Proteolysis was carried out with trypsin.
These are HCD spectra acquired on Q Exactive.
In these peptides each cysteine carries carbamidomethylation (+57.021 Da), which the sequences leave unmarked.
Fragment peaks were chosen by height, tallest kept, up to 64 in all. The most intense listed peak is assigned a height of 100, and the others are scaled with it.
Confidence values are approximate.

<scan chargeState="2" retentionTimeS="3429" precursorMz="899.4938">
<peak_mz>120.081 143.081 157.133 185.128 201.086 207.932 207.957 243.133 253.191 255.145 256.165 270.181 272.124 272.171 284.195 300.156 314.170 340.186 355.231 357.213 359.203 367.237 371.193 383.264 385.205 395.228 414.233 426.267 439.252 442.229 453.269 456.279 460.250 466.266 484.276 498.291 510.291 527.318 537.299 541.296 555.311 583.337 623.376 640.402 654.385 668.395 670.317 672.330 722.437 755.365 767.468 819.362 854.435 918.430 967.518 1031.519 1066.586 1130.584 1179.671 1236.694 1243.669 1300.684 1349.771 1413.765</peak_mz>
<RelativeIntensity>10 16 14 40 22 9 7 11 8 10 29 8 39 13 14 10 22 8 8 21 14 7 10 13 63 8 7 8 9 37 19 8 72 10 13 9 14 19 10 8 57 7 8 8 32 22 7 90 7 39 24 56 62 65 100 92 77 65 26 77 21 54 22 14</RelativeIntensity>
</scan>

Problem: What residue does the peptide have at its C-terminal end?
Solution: Arginine, i.e. R.

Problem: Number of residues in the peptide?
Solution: Its length is 17 residues.

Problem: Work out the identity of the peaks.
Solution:
mz,ion
272.171,y2
359.203,y3
460.250,y4
672.330,y6
819.362,y7
918.430,y8
1031.519,y9
1130.584,y10
1243.669,y11
1300.684,y12
1413.765,y13
185.128,b2
256.165,b3
385.205,b4
498.291,b5
555.311,b6
668.395,b7
767.468,b8
255.145,y2-NH3
755.365,y7-CH4SO
854.435,y8-CH4SO
967.518,y9-CH4SO
1066.586,y10-CH4SO
1179.671,y11-CH4SO
1236.694,y12-CH4SO
1349.771,y13-CH4SO
537.299,b6-H2O
157.133,a2
357.213,a4
527.318,a6
640.402,a7
143.081,internal AA
201.086,internal AE
243.133,internal EL
270.181,internal GLV
272.124,internal AAE
284.195,internal LGL
300.156,internal ELG
314.170,internal AEL
371.193,internal AELG
383.264,internal LGLV

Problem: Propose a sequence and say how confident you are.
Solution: IAAELGLVLVM(+15.99)PDTSPR
Estimated confidence: almost certain

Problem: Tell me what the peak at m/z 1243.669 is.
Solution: That's y11 at m/z 1243.669, in other words the last 11 residues (LVLVMPDTSPR), charge 1+.

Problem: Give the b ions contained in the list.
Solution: b2, b3, b4, b5, b6, b7 and b8.

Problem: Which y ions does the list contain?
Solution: y2, y3, y4, y6, y7, y8, y9, y10, y11, y12 and y13.